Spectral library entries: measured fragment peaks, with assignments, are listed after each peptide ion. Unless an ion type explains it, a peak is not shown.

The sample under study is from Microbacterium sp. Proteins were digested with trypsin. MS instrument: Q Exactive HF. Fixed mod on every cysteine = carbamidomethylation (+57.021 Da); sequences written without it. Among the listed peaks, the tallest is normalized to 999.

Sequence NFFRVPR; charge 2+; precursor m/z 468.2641
70.066 -> 276 = immonium P
72.081 -> 132 = immonium V
87.056 -> 71 = a1
112.087 -> 98 = immonium R-NH3
120.081 -> 999 = immonium F
158.092 -> 44 = y1-NH3
175.119 -> 258 = y1
234.124 -> 347 = a2
255.146 -> 99 = y2-NH3
262.118 -> 86 = b2
272.171 -> 127 = y2
371.240 -> 76 = y3
459.753 -> 23 = prec-NH3++
510.316 -> 104 = y4-NH3
565.287 -> 47 = b4
657.382 -> 208 = y5-NH3
664.356 -> 18 = b5
804.451 -> 14 = y6-NH3
Confidence in the match: highly likely

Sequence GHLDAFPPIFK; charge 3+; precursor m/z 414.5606
86.097 -> 445 = immonium L/I
110.071 -> 66 = immonium H
120.081 -> 999 = immonium F
129.102 -> 74 = y1-H2O
183.149 -> 103 = PI-CO internal
195.087 -> 186 = b2
211.144 -> 96 = PI internal
294.183 -> 196 = y2
494.236 -> 97 = b5
504.315 -> 71 = y4
601.369 -> 233 = y5
Confidence in the match: almost certain